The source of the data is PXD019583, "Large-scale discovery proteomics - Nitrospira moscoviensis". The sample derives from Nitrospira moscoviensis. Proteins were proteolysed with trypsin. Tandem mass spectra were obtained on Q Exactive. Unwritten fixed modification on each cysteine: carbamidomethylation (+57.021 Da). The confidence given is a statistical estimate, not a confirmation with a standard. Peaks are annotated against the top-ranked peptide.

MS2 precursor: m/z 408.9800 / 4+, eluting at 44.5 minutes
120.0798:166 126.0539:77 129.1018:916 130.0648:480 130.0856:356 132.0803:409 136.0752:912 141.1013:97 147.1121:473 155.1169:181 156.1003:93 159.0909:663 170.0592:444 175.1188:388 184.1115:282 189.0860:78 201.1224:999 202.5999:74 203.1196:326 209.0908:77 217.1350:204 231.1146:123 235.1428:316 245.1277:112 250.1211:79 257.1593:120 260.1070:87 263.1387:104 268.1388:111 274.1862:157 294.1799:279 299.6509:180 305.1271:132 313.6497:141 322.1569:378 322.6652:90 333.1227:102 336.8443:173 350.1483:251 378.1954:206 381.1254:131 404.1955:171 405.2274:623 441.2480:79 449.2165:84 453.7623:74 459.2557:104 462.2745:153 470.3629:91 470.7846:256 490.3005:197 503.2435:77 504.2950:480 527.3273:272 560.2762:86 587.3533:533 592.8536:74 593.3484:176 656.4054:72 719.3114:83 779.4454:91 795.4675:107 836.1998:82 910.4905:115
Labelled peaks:
mz,ion
147.1121,y1+ +K
656.4054,y6+
470.7846,y8++ +QR
527.3273,y9++ +I
350.1483,b2+ +WY
449.2165,b3+ +V
129.1018,y1-H2O+
130.0856,y1-NH3+
462.2745,y8-NH3++
322.1569,a2+
136.0752,immonium Y
159.0909,immonium W
Rank 1: WYVMIQRPLGNKK
Confidence: very high
Modifications: none | Elemental formula: C76H121N21O17S | Theoretical neutral mass: 1631.8970 Da | Error: -3.7 ppm | Backbone bonds with an ion: 6 of 12 | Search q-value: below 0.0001 | Species: Nitrospira moscoviensis | Residues the ladder does not order: W1-Y2, Q6-R7, P8-K12